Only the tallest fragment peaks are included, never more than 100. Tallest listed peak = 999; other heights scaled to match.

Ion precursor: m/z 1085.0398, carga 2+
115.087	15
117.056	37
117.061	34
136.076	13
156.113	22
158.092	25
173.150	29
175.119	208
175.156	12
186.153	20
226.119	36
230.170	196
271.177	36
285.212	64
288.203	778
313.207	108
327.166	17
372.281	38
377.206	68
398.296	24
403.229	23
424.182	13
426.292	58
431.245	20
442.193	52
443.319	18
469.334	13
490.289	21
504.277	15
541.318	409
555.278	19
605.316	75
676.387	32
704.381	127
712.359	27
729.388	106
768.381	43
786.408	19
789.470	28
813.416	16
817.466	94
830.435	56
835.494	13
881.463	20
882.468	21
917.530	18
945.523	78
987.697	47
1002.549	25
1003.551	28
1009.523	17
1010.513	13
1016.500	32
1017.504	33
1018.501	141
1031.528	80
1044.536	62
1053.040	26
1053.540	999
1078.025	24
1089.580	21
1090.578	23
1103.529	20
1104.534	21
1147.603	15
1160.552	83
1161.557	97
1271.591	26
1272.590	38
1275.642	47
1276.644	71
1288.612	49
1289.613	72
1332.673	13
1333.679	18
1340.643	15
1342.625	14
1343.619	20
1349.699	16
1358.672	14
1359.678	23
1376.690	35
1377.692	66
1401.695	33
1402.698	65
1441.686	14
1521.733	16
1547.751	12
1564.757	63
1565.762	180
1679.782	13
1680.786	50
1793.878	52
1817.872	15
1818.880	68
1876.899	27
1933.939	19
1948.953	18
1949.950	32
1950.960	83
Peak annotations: 175.119 y1, 288.203 y2, 403.229 y3, 504.277 y4, 729.388 y6, 830.435 y7, 1016.500 y9, 1103.529 y10, 1160.552 y11, 1288.612 y12, 1401.695 y13, 1564.757 y14, 1679.782 y15, 377.206 b1, 490.289 b2, 605.316 b3, 768.381 b4, 881.463 b5, 1009.523 b6, 158.092 y1-NH3, 271.177 y2-NH3, 712.359 y6-NH3, 813.416 y7-NH3, 1271.591 y12-NH3, 426.292 b2-CH4SO, 541.318 b3-CH4SO, 704.381 b4-CH4SO, 817.466 b5-CH4SO, 945.523 b6-CH4SO, 1002.549 b7-CH4SO, 1089.580 b8-CH4SO, 1275.642 b10-CH4SO, 1376.690 b11-CH4SO, 1817.872 b15-CH4SO, 1053.040 parent-CH4SO^2, 327.166 TPQ internal, 442.193 PQTD internal, 555.278 PQTDI internal, 136.076 imm(Y), 230.170 cleaved tag, 882.468 b5 13C, 1003.551 b7-CH4SO 13C, 1017.504 y9 13C, 1090.578 b8-CH4SO 13C, 1104.534 y10 13C, 1161.557 y11 13C, 1272.590 y12-NH3 13C, 1276.644 b10-CH4SO 13C, 1289.613 y12 13C
Best hit: (tmt)-M(ox)LDYLQGSGETPQTDIR
How sure: 99%
Calculated monoisotopic mass: 2168.0622 Da
Explained intensity: 55%
Bond coverage: 14 of 16
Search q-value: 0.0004
Precursor neutral mass: 2168.065 Da
Order not shown by the fragments: G9-E10, P12-Q13

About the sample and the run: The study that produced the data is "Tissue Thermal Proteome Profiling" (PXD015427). organism=Rattus norvegicus. Digestion was done with trypsin. Note that the data were acquired on Q Exactive with HCD fragmentation.